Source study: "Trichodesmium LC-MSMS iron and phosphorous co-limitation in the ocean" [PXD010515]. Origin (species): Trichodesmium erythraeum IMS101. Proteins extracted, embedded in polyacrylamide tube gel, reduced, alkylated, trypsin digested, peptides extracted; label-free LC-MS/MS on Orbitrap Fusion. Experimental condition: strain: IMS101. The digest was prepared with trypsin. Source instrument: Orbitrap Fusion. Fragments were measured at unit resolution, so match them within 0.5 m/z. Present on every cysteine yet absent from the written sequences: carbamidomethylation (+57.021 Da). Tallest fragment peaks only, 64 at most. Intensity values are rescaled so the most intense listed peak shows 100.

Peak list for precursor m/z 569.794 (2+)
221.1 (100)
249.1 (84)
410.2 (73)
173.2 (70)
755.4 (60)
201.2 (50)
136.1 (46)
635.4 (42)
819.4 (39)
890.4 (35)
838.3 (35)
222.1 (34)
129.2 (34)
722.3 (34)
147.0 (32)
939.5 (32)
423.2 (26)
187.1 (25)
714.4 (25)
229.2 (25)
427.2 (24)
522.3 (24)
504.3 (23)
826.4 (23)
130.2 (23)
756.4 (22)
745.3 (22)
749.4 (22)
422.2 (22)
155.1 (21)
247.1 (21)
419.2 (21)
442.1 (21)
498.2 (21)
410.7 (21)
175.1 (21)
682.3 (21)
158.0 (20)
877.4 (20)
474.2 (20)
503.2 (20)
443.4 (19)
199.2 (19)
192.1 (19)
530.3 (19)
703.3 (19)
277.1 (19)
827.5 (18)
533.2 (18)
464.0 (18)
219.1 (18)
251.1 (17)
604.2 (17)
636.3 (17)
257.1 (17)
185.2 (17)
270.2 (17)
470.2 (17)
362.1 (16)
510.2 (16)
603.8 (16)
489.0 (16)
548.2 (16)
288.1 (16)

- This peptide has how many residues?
  Peptide length = 10 residues.

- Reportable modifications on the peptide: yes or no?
  Yes. Modification(s): oxidation on M8.

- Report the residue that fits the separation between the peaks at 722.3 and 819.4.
  Measured gap 97.1 versus residue mass 97.1: a match to proline (P).

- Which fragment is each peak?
  y1-H2O 129.2
y1 147.0
a2 221.1
b2 249.1
y7++ 410.2
b5 504.3
y4 522.3
y5 635.4
y5 M+1 636.3
y6 722.3
y7 819.4
y8 890.4

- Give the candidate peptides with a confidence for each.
  TFAPSLEM(+15.99)VK (very high, 99%)

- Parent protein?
  DegT/DnrJ/EryC1/StrS aminotransferase (Tery_4955, Q10V55), residues 111 to 120.

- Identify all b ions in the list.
  b2 and b5.